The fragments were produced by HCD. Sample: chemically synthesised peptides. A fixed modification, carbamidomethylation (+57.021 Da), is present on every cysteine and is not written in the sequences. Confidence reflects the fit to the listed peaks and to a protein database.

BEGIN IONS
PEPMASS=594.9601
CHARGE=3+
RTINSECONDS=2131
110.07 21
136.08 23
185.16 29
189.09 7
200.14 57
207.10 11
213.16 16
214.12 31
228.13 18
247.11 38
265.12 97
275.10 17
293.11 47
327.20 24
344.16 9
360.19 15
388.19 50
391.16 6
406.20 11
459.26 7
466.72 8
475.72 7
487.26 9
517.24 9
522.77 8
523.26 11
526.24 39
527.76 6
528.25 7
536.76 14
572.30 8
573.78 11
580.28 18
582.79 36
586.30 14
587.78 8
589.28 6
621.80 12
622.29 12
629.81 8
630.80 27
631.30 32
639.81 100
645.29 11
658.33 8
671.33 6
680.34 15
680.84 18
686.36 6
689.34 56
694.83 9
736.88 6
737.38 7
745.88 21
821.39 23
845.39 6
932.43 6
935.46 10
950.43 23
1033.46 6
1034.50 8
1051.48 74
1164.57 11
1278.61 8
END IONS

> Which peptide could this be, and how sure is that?
EYLVNITEYRASHST (99%)

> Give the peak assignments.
{"639.81": "y11^2+", "265.12": "a2", "1051.48": "y9", "200.14": "internal NI-CO", "689.34": "y12^2+", "388.19": "b3-H2O", "293.11": "b2", "526.24": "y9^2+", "582.79": "y10^2+", "631.30": "y11-NH3^2+", "214.12": "internal VN", "185.16": "internal LV-CO", "630.80": "y11-H2O^2+", "327.20": "internal LVN", "821.39": "y7", "950.43": "y8", "136.08": "imm(Y)", "745.88": "y13^2+", "110.07": "imm(H)", "228.13": "internal NI", "680.84": "y12-H2O^2+ isotope", "275.10": "b2-H2O", "213.16": "internal LV", "680.34": "y12-H2O^2+", "1164.57": "y10", "207.10": "y2", "406.20": "b3", "573.78": "y10-H2O^2+", "487.26": "b4-H2O", "344.16": "y3", "517.24": "y9-H2O^2+", "1278.61": "y11", "658.33": "y6", "466.72": "y8-H2O^2+", "475.72": "y8^2+", "737.38": "y13-NH3^2+", "189.09": "y2-H2O", "589.28": "precursor-NH3^3+", "1033.46": "y9-H2O", "932.43": "y8-H2O", "736.88": "y13-H2O^2+"}

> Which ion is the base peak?
m/z 639.81, ion y11^2+, the last 11 residues (NITEYRASHST), charge 2+.